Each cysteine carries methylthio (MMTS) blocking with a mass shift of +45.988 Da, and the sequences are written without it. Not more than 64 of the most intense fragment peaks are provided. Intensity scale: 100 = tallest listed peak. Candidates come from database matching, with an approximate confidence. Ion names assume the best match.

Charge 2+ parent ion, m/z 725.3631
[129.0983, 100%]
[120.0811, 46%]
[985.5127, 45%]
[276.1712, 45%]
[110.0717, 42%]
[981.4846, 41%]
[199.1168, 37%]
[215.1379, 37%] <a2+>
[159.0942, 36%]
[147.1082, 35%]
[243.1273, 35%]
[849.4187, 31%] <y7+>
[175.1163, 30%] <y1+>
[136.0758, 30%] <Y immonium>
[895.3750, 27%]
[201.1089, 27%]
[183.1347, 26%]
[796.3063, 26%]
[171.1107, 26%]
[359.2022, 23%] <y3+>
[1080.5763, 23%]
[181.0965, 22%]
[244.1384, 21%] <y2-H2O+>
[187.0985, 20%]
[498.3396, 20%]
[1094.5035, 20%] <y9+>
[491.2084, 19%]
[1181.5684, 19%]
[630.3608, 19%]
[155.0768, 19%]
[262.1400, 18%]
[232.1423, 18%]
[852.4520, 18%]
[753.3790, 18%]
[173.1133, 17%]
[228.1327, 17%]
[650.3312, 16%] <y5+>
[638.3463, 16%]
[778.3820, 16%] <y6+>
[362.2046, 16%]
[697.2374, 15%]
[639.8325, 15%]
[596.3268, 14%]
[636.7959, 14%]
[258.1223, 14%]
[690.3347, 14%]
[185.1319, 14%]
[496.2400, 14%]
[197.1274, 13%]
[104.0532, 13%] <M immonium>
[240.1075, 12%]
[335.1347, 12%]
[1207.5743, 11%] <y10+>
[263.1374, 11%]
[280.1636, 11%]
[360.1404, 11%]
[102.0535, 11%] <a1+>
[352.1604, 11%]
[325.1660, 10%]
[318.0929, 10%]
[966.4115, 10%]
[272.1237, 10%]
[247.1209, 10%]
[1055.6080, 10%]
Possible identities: {"EILNMAQYQPSR": "probable, 90%"}
PTMs: none
Elemental formula: C62H100N18O20S
Precursor error: +2.4 ppm
Intensity explained: 18%
Cleavages seen: 7 of 11
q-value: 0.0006
Species: Gallus gallus
Precursor neutral mass: 1448.712 Da
Likely co-fragmented peptide: GNPTVEVDLYTNK, 2+, precursor 725.36. Ions: y3+ 362.2046, y5+ 638.3463, y6+ 753.3790, y8+ 981.4846

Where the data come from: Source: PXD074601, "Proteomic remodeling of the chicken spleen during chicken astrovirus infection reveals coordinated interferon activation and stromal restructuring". The sample under study is from Gallus gallus. The study asks how chicken astrovirus infection, linked to white chick syndrome, changes the spleen proteome. Twenty-one-day-old specific-pathogen-free White Leghorn chickens were orally infected with the virus or given PBS, and spleens taken 4 days later were compared by label-free quantitative proteomics and integrated with earlier RNA-seq data. Sample details: strain: specific-pathogen-free White Leghorn; material: spleen; time: 4 days post-infection. The peptides come from proteins digested with trypsin. For these measurements the instrument was Q Exactive.